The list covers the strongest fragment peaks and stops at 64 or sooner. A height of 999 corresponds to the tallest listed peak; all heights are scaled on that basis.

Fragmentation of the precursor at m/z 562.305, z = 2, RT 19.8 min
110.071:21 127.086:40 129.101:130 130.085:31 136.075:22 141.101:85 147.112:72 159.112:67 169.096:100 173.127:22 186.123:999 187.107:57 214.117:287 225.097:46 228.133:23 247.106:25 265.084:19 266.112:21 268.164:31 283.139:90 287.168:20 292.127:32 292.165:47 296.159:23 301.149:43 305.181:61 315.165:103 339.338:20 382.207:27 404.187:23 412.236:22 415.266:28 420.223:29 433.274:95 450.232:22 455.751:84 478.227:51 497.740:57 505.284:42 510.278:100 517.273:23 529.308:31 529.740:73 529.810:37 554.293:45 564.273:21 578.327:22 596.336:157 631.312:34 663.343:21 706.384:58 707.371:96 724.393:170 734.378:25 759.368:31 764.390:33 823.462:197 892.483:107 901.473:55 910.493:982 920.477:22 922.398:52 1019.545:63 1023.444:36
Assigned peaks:
y_1 +K 147.112
y_3 +GT 305.181
y_4 +K 433.274
y_5 +Y 596.336
y_6 +Q 724.393
y_7 +V 823.462
y_7(2+) 412.236
y_8 +S 910.493
y_8(2+) 455.751
y_9(2+) +V 505.284
b_2 +NV 214.117
b_3 +S 301.149
y_1-H2O 129.101
y_1-NH3 130.085
y_3-H2O 287.168
y_4-H2O 415.266
y_5-H2O 578.327
y_6-H2O 706.384
y_6-NH3 707.371
y_8-H2O 892.483
b_3-H2O 283.139
b_4-H2O 382.207
a_2 186.123
internal VS-CO 159.112
internal VS-H2O 169.096
internal VS 187.107
internal VQ 228.133
internal QY 292.127
internal YK 292.165
internal SVQ 315.165
internal QYK 420.223
internal YKGT 450.232
internal SVQY 478.227
immonium Y 136.075
Leading candidate: NVSVQYKGTK - 99%
Formula: C49H82N14O16
Explained intensity: 79%
Bond coverage: 8 of 9
Taxon: Flavobacterium johnsoniae
Residues the ladder does not order: G8-T9

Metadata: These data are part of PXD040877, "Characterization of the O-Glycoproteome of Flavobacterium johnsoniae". The sample originates from Flavobacterium johnsoniae UW101. Enzymatic digestion was performed using trypsin. The measurements were made on Orbitrap Fusion Lumos.